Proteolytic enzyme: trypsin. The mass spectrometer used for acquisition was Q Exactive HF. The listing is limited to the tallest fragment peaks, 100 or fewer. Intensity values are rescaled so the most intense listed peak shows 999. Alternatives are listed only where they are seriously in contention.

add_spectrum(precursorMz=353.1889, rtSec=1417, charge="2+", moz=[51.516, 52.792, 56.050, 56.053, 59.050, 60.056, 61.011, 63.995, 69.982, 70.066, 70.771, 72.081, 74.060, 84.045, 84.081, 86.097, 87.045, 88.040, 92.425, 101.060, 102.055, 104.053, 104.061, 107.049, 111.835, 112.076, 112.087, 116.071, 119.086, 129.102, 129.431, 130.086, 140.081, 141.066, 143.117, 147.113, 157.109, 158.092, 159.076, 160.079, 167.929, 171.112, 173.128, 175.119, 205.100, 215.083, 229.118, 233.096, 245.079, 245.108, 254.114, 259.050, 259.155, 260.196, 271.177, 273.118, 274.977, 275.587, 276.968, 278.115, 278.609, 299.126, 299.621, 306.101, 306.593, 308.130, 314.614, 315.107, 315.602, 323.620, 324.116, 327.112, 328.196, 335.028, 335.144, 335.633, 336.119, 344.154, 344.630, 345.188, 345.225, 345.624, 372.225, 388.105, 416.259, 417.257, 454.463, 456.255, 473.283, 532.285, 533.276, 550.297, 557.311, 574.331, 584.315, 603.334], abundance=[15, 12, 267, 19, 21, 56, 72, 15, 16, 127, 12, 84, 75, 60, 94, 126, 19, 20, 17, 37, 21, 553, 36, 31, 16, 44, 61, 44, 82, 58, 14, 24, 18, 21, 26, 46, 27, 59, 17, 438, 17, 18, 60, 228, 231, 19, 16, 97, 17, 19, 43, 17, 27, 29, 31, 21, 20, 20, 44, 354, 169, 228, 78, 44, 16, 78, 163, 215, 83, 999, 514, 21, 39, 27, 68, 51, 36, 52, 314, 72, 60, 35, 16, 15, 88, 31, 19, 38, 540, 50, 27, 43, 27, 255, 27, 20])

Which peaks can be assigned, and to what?
imm. M (104.053), y5 (473.283), y6 (574.331), a2 (205.100), y1 (175.119), imm. L/I (86.097), b2 (233.096), y4 (416.259), imm. T (74.060), imm. R-NH3 (112.087), y3 (345.225), y1-NH3 (158.092), y3-NH3 (328.196), y5-NH3 (456.255), y2-NH3 (271.177), y1-H2O (157.109), b2-H2O (215.083)

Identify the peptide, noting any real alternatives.
MTGAGLR (very high, 99%)

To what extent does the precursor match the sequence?
theoretical_mz=353.1892; error=-1.0 ppm.

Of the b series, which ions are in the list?
b2.

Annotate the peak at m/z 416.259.
The signal at m/z 416.259 corresponds to y4, namely the last 4 residues (AGLR), charge 1+.